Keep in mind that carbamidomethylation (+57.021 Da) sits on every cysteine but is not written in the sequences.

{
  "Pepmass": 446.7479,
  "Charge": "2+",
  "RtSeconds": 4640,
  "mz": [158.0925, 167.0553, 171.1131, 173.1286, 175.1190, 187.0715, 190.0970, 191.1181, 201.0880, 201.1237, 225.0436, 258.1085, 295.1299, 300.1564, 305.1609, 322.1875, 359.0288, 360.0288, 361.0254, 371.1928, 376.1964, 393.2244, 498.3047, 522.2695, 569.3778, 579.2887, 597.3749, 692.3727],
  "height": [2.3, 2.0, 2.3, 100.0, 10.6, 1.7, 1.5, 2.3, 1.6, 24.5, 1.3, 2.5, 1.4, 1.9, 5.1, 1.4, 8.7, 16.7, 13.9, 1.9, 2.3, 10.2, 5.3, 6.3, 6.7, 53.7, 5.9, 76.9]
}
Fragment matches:
ion	m/z
a2	173.1286
y6	692.3727
y5	579.2887
b2	201.1237
y1	175.1190
y3	393.2244
y4	522.2695
y2-NH3	305.1609
int. GEA	258.1085
int. LG	171.1131
y3-NH3	376.1964
y1-NH3	158.0925
int. LGEA	371.1928
int. LGE	300.1564
int. GE	187.0715
int. EA	201.0880
y2	322.1875
Candidates, best first:
1. SILGEAFR 99%
PTMs: none
Molecular formula: C40H65N11O12
Theoretical neutral mass: 891.4814 Da
Precursor error: -0.2 ppm
Cleavages seen: 6 of 7
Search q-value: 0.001
Source protein: EF containing protein (THAPS_269232, B5YMR6)
Order taken from the database: S1-I2

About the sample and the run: Experimental condition: organism: Thalassiosira pseudonana; strain: CCMP1335; material: whole cells; treatment: cobalt added (no zinc); time: log phase; medium: EDTA-buffered trace metal seawater medium. The digestion used trypsin. MS instrument: Q Exactive.